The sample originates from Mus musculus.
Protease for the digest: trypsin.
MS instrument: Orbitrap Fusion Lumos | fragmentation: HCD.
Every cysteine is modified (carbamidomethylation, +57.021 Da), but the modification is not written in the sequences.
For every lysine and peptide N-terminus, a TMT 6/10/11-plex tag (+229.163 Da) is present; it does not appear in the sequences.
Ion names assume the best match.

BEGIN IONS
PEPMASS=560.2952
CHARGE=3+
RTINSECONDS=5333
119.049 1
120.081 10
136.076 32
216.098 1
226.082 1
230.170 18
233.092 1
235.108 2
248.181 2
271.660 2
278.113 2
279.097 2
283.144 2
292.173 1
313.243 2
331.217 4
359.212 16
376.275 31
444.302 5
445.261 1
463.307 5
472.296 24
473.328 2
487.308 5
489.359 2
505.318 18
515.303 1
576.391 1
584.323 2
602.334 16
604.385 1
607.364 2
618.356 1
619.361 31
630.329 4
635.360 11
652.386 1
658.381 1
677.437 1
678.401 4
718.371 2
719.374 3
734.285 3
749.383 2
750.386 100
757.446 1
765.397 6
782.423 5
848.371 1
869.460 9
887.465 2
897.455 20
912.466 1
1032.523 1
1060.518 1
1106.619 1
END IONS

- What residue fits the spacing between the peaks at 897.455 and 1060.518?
  Measured gap 163.063 versus residue mass 163.063: a match to tyrosine (Y).

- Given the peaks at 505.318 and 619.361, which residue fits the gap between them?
  A difference of 114.043 is observed; it matches asparagine (N), residue mass 114.043.

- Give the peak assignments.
  376.275 y1 +K, 505.318 y2 +E, 619.361 y3 +N, 782.423 y4 +Y, 359.212 b1 +E, 472.296 b2 +I, 635.360 b3 +Y, 750.386 b4 +D, 897.455 b5 +F, 1060.518 b6 +Y, 487.308 y2-H2O, 602.334 y3-NH3, 765.397 y4-NH3, 912.466 y5-NH3, 331.217 a1, 444.302 a2, 607.364 a3, 869.460 a5, 1032.523 a6, 278.113 int. YN, 279.097 int. YD, 120.081 imm. F, 136.076 imm. Y, 230.170 whole tag

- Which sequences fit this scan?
  EIYDFYNEK (prob. 99%)

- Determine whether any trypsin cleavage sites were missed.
  The peptide contains none.

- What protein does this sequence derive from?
  Sucrase-isomaltase, intestinal (Sis, F8VQM5), residues 1368 to 1376.

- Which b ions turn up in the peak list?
  b1, b2, b3, b4, b5 and b6.